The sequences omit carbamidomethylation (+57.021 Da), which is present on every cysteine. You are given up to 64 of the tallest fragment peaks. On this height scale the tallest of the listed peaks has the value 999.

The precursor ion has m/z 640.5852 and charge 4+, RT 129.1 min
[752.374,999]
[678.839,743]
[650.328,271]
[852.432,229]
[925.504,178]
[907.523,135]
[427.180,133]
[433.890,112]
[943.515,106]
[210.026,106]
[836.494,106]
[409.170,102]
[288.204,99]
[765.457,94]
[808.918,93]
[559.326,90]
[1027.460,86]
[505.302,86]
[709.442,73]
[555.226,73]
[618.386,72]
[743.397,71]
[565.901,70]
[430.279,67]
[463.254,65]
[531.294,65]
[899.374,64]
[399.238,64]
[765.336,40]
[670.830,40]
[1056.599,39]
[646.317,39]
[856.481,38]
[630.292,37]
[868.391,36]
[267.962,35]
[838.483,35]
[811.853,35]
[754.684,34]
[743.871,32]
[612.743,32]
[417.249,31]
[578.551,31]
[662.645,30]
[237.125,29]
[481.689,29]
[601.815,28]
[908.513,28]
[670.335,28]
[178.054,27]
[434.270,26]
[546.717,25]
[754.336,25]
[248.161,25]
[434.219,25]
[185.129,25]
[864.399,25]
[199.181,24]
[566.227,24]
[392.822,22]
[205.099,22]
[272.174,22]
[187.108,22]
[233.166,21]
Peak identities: 430.279 [y4] | 559.326 [y5 +E] | 650.328 [y11++] | 433.890 [y11+++] | 678.839 [y12++ +G] | 752.374 [y13++ +F] | 808.918 [y14++ +I] | 852.432 [y15++ +S] | 743.397 [b7] | 856.481 [b8 +L] | 943.515 [b9 +S] | 1056.599 [b10 +I] | 925.504 [b9-H2O] | 463.254 [b9-H2O++] | 187.108 [a2] | 185.129 [AL internal] | 205.099 [FG internal]
Assignment: VDLKGETLSIFGPWRGEDEALAR
Match probability: 0.90
Alternative assignments: none close
Modifications: none
Monoisotopic mass: 2558.3129 Da
Precursor mass error: -0.5 ppm
Share of listed intensity explained: 57%
Precursor neutral mass: 2558.312 Da
Residues whose order the peaks leave open: V1-T7, P13-D18, A20-R23

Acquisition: The peptides result from digestion with trypsin. Run on Q Exactive.